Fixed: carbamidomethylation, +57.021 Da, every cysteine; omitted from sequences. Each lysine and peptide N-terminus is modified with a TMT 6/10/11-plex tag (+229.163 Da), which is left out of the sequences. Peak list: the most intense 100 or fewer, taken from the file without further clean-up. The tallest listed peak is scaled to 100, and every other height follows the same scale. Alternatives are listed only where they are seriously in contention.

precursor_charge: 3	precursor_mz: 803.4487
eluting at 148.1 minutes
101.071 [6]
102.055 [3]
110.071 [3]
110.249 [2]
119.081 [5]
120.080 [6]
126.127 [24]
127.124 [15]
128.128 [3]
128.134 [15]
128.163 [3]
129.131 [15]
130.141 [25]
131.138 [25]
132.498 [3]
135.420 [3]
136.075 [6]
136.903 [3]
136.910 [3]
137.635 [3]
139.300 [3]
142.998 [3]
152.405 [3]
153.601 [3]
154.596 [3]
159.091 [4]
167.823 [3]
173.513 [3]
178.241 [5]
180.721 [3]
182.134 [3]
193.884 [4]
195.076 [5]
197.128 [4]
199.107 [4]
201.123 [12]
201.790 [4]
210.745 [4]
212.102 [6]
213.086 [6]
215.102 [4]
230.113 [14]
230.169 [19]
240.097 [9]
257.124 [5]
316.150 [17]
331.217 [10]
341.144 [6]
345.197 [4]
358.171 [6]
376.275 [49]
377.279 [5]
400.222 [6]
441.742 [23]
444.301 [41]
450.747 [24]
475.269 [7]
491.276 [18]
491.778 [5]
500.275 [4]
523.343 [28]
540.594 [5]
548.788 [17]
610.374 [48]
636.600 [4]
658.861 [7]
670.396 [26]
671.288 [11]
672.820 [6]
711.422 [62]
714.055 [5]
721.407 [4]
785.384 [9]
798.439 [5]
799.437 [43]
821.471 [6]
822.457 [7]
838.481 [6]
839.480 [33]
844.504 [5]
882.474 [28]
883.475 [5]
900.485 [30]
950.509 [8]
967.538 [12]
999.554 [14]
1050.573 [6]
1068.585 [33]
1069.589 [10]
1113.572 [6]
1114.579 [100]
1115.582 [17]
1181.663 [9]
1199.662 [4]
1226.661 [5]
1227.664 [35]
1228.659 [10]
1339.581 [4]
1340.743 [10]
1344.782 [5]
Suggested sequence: TLPEETVDLITQQTSFK 0.99
Chemical formula: C102[13C]8H180N22[15N]2O35 | Precursor mass error: -0.4 ppm | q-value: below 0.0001 | Protein match: Sulfotransferase (LOC101088902, A0ABI7ZWZ8) | Organism: Felis catus | Precursor neutral mass: 2407.324 Da
Matched peaks: 101.071 [Imm-Q], 102.055 [Imm-E], 120.080 [Imm-F], 126.127 [tag reporter], 127.124 [tag reporter], 128.128 [tag reporter], 128.134 [tag reporter], 129.131 [tag reporter], 130.141 [tag reporter], 131.138 [tag reporter], 201.123 [TV internal], 212.102 [TQ-H2O internal], 215.102 [VD internal], 230.113 [TQ internal], 230.169 [intact tag], 257.124 [QQ internal], 316.150 [TVD internal], 331.217 [b(1)+], 358.171 [TQQ internal], 376.275 [y(1)+], 377.279 [y(1)+ M+1], 444.301 [b(2)+], 475.269 [y(6)-H2O++], 523.343 [y(2)+], 610.374 [y(3)+], 670.396 [b(4)+], 671.288 [PEETVD internal], 711.422 [y(4)+], 799.437 [b(5)+], 821.471 [y(5)-H2O+], 822.457 [y(5)-NH3+], 839.480 [y(5)+], 882.474 [b(6)-H2O+], 883.475 [b(6)-H2O+ M+1], 900.485 [b(6)+], 950.509 [y(6)-NH3+], 967.538 [y(6)+], 999.554 [b(7)+], 1050.573 [y(7)-H2O+], 1068.585 [y(7)+], 1069.589 [y(7)+ M+1], 1114.579 [b(8)+], 1115.582 [b(8)+ M+1], 1181.663 [y(8)+], 1199.662 [a(9)+], 1227.664 [b(9)+], 1228.659 [b(9)+ M+1], 1340.743 [b(10)+]

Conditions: Origin (species): Felis catus. Sample conditions: material: kidney cortex. Digestion: trypsin. Instrument: Orbitrap Fusion Lumos.